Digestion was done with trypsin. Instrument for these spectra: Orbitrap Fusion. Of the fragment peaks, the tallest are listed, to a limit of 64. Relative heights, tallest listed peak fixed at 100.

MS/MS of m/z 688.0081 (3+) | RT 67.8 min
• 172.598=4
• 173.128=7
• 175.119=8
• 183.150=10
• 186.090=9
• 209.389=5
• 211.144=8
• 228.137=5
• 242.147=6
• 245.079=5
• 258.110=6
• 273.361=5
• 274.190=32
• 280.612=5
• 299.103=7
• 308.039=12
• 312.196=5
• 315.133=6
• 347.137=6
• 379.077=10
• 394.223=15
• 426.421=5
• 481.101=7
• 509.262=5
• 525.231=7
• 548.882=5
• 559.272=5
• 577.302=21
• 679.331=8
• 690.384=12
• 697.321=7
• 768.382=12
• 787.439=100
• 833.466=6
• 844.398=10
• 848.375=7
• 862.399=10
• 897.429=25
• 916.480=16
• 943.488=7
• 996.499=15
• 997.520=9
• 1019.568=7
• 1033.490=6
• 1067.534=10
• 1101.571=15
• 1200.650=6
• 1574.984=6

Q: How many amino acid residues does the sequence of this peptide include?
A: The peptide is 19 residues long.

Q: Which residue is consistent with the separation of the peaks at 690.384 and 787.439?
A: The spacing comes out at 97.055. That corresponds to proline (P), residue mass 97.053.

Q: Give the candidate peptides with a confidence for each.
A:
#1 EDLQGATFVGQEPLTSDVR [secure]

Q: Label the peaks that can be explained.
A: y7 = 787.439, y2 = 274.190, y5 = 577.302, y8 = 916.480, y7++ = 394.223, y10 = 1101.571, y6 = 690.384, b8 = 862.399, internal-PL-CO = 183.150, b8-H2O = 844.398, internal-QG = 186.090, y1 = 175.119, internal-PL = 211.144, b5-H2O = 525.231, b7-H2O = 697.321, internal-QE = 258.110, internal-GQE = 315.133, b2 = 245.079, internal-PLT = 312.196